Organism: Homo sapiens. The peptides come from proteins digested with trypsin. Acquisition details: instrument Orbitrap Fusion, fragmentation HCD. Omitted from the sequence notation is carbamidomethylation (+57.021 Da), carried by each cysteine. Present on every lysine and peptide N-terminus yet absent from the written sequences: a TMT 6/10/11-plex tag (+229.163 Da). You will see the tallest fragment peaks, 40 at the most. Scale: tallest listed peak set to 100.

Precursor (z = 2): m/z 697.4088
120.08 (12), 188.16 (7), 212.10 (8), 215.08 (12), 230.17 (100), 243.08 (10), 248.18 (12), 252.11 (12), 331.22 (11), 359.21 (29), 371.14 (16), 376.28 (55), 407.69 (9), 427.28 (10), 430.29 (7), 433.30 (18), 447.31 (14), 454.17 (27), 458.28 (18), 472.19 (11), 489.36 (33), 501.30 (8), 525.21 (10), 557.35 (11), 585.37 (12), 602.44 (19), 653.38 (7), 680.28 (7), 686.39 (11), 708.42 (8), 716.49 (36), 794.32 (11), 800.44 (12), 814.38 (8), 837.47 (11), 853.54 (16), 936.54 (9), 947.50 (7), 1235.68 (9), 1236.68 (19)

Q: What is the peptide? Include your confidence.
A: EVVQ[Deamidated]NFAK (high)

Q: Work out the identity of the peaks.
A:
Imm-F	120.08
tag ion	230.17
a1+	331.22
b1+	359.21
y1+	376.28
a2+	430.29
y2+	447.31
b2+	458.28
b3+	557.35
b4+	686.39
y4+	708.42
b5+	800.44
y5+	837.47
y6+	936.54
b6+	947.50

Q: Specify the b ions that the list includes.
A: b1, b2, b3, b4, b5 and b6.

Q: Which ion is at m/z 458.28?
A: The peak at m/z 458.28 is assigned to b2+, which represents the first 2 residues (EV), charge 1+.

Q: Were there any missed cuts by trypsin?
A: No site was missed.

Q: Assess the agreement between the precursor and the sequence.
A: Error +0.9 ppm vs. calculated m/z 697.4082.